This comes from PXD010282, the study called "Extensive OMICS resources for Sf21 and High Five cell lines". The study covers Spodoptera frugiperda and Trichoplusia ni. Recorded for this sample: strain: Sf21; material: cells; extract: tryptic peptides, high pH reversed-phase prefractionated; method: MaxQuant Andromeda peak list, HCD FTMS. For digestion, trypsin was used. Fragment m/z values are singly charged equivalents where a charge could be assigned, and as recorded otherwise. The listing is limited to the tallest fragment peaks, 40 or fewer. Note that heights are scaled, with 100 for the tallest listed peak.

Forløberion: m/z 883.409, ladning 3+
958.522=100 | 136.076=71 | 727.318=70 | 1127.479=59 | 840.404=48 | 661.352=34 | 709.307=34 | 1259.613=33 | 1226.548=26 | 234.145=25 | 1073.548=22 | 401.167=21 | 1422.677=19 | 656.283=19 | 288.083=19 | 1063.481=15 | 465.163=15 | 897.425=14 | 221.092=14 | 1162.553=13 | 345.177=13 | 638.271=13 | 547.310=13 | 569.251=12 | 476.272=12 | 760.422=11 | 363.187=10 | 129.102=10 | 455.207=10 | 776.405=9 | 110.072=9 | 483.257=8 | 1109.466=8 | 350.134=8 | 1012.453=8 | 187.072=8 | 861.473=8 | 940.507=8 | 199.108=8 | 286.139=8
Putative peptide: HAM(+15.99)VNSALGDDVYGEDPTVNALESK - 99%
Modified residues: oxidation on M3
Elemental formula: C111H174N30O43S
Monoisotopic mass: 2647.2072 Da
Cleavages seen: 19 of 24
From protein: Uncharacterized protein LOC118264006 isoform X1 (LOC118264006, A0A9R0E897)
Location: 21-45
Taxon: Spodoptera frugiperda
Precursor neutral mass: 2647.205 Da
Annotation:
958.522=100 "y9+" | 136.076=71 "immonium Y" | 727.318=70 "b7+" | 1127.479=59 "b11+" | 840.404=48 "b8+" | 661.352=34 "y6+" | 709.307=34 "b7-H2O+" | 1259.613=33 "y12+" | 1226.548=26 "b12+" | 234.145=25 "y2+" | 1073.548=22 "y10+" | 401.167=21 "int. LGDD" | 1422.677=19 "y13+" | 656.283=19 "b6+" | 288.083=19 "int. GDD" | 1063.481=15 "b11-CH4SO+" | 465.163=15 "int. YGED" | 897.425=14 "b9+" | 221.092=14 "int. YG" | 1162.553=13 "b12-CH4SO+" | 345.177=13 "y3-H2O+" | 638.271=13 "b6-H2O+" | 547.310=13 "y5+" | 569.251=12 "b5+" | 476.272=12 "y4+" | 760.422=11 "y7+" | 363.187=10 "y3+" | 129.102=10 "y1-H2O+" | 455.207=10 "b4+" | 776.405=9 "b8-CH4SO+" | 110.072=9 "immonium H" | 483.257=8 "int. PTVNA" | 1109.466=8 "b11-H2O+" | 350.134=8 "int. YGE" | 1012.453=8 "b10+" | 187.072=8 "int. GE" | 861.473=8 "y8+" | 940.507=8 "y9-H2O+" | 199.108=8 "int. PT" | 286.139=8 "int. LGD"